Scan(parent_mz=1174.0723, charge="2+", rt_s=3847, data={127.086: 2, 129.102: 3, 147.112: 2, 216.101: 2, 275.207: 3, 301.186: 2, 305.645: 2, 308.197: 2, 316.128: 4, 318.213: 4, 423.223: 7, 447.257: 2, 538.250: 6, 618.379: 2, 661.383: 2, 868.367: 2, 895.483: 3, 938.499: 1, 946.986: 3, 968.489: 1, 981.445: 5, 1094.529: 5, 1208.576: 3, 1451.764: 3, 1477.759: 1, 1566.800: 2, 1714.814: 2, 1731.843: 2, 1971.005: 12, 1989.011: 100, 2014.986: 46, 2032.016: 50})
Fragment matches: no assignments
Likeliest peptide: no confident match
Neutral mass: 2346.130 Da

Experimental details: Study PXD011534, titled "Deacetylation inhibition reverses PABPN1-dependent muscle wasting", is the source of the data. Sample origin: Mus musculus. Sample conditions: genotype: PABPN1 knockdown (shRNA); extract: acetyl-lysine peptide enrichment. The peptides result from digestion with trypsin. What were the spectra measured on? Q Exactive.